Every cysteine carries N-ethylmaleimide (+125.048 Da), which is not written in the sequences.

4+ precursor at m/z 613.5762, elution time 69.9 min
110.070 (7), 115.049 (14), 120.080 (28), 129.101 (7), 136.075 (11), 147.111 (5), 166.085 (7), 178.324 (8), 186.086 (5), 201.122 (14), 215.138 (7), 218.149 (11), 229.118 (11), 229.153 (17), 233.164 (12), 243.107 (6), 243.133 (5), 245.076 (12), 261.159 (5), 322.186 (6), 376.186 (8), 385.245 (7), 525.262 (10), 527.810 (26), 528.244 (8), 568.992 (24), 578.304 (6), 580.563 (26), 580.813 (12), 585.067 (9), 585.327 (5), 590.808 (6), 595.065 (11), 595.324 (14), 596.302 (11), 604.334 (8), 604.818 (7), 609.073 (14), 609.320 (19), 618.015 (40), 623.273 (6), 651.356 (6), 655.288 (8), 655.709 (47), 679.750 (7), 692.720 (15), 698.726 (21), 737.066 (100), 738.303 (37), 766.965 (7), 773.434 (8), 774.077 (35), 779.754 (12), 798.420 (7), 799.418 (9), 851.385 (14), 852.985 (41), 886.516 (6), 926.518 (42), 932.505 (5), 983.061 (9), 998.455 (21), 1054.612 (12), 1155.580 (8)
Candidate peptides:
1. GGQDELFGDRPPKPAIDDILVAK 99%
Formula: C109H175N29O35
Monoisotopic mass: 2450.2805 Da
Share of listed intensity explained: 61%
Cleavages seen: 12 of 22
Measured neutral mass: 2450.276 Da
Order not fixed by the main ion series: G8-D9, R10-K13, P14-A15, D17-V21
Labelled peaks: y1 (147.111), y2 (218.149), y7 (773.434), y8 (886.516), y10 (1054.612), y10 2+ (527.810), y14 2+ (766.965), y16 2+ (852.985), y16 3+ (568.992), y17 2+ (926.518), y17 3+ (618.015), y18 2+ (983.061), y18 3+ (655.709), y19 3+ (698.726), y20 3+ (737.066), y21 3+ (779.754), y21 4+ (585.067), b2 (115.049), b3 (243.107), y1-H2O (129.101), y2-NH3 (201.122), precursor-H2O 4+ (609.073), precursor-NH3 4+ (609.320), int(GQ) (186.086), int(EL-CO) (215.138), int(ID) (229.118), int(LF-CO) (233.164), int(EL) (243.133), int(DE) (245.076), int(LF) (261.159), Imm-F (120.080)

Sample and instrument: The study's record names Yarrowia lipolytica and Rhodotorula toruloides. The sample: strain: IFO0880; material: cells; method: label-free data-dependent acquisition, Orbitrap Fusion Lumos. The digest was prepared with trypsin. The method of fragmentation was HCD.